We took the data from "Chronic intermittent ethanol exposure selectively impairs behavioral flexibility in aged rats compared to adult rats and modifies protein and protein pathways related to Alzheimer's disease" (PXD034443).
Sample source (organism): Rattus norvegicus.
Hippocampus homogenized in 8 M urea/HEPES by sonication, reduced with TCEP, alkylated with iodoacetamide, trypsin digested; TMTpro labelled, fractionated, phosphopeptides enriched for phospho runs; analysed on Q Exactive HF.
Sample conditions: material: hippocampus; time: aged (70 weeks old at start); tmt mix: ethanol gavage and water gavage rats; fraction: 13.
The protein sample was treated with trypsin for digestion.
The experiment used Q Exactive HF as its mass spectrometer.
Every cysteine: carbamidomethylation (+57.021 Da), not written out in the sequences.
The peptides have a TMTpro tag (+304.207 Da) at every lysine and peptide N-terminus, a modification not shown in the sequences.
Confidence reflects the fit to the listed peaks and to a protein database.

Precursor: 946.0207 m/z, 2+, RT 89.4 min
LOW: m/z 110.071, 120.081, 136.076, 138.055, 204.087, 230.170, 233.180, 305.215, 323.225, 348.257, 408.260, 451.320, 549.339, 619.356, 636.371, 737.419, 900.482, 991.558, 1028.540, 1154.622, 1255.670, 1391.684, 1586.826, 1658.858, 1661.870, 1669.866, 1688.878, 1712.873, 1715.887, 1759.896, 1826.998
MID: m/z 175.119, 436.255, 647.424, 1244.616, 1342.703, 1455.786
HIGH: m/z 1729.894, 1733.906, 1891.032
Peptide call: MLSTYQTDFILVR
Confidence in the match: 99%
Matched intensity: 53% | Precursor neutral mass: 1890.027 Da | Cleavage: one end was not made by the enzyme
Annotated peaks:
* 175.119 = y1
* 647.424 = y5
* 991.558 = y8
* 1154.622 = y9
* 1255.670 = y10
* 1342.703 = y11
* 1455.786 = y12
* 436.255 = b1
* 549.339 = b2
* 636.371 = b3
* 737.419 = b4
* 900.482 = b5
* 1028.540 = b6
* 1244.616 = b8
* 1391.684 = b9
* 408.260 = a1
* 1891.032 = prec
* 120.081 = imm. F
* 136.076 = imm. Y
* 305.215 = tag ion